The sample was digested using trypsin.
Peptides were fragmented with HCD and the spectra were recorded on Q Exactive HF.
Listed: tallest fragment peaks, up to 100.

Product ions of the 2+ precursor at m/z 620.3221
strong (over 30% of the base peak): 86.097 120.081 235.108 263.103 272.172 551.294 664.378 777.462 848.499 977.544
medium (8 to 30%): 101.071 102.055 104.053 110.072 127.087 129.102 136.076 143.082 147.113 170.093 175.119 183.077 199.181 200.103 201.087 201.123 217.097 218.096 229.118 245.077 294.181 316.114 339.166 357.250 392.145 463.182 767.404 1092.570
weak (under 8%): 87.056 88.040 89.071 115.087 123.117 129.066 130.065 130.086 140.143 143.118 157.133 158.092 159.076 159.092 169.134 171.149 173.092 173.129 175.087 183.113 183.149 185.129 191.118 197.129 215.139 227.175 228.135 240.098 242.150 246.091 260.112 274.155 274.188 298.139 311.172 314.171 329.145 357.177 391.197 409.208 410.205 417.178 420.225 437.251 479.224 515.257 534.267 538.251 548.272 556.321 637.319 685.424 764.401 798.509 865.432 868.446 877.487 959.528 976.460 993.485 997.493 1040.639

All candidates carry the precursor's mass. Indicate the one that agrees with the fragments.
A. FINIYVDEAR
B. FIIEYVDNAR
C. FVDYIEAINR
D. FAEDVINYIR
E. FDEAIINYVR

Candidate E, FDEAIINYVR. Count of matched b and y ions: 3 for A, 2 for B, 3 for C, 4 for D and 12 for E.

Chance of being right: 0.99
Peak annotations: 86.097: immonium L/I, 87.056: immonium N, 88.040: immonium D, 102.055: immonium E, 120.081: immonium F, 136.076: immonium Y, 157.133: int(AI-CO), 158.092: y1-NH3+, 173.092: int(EA-CO), 175.119: y1+, 183.077: int(EA-H2O), 185.129: int(AI), 199.181: int(II-CO), 201.087: int(EA), 227.175: int(II), 228.135: int(IN), 235.108: a2+, 245.077: int(DE), 263.103: b2+, 274.188: y2+, 314.171: int(EAI), 316.114: int(DEA), 391.197: int(INY), 392.145: b3+, 420.225: y3-NH3+, 437.251: y3+, 463.182: b4+, 534.267: y4-NH3+, 551.294: y4+, 664.378: y5+, 777.462: y6+, 848.499: y7+, 959.528: y8-H2O+, 977.544: y8+, 1092.570: y9+